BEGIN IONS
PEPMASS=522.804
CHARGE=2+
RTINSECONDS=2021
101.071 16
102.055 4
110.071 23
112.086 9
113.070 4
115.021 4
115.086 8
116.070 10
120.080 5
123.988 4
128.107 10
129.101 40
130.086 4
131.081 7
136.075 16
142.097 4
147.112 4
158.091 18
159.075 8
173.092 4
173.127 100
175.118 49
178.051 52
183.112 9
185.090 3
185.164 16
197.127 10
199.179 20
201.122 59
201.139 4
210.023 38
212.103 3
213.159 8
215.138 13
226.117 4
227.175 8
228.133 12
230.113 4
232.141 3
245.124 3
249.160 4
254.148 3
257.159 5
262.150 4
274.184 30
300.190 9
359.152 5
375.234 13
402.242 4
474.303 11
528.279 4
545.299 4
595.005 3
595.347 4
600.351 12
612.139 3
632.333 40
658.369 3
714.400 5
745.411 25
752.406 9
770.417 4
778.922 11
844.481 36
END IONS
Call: TVVISAAEVR 0.99
Mods: none; Chemical formula: C45H81N13O15; Monoisotopic mass: 1043.5975 Da; Bond coverage: 6 of 9; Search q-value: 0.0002; Source protein: Cell shape-determining protein MreB (mreB, Q9L1G6); Position in protein: 242-251; Protein's organism: Streptomyces coelicolor; Measured neutral mass: 1043.593 Da; Order taken from the database: T1-V2, A6-E8
Peak labels: 173.127 [a2+], 201.122 [b2+], 175.118 [y1+], 632.333 [y6+], 844.481 [y8+], 274.184 [y2+], 745.411 [y7+], 158.091 [y1-NH3+], 185.164 [int(VI-CO)], 112.086 [imm R-NH3], 183.112 [b2-H2O+], 300.190 [b3+], 159.075 [int(SA)], 213.159 [int(VI)], 131.081 [int(SA-CO)], 257.159 [y2-NH3+], 359.152 [int(SAAE)], 230.113 [int(SAA)], 102.055 [imm E], 545.299 [y5+], 528.279 [y5-NH3+], 212.103 [int(SAA-H2O)]

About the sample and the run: Derived from Streptomyces coelicolor A3(2). Experimental condition: strain: A3(2); material: 70S ribosome fraction; genotype: wild type; treatment: untreated. Protein cleavage by trypsin. MS2 spectra: HCD, acquired on Q Exactive.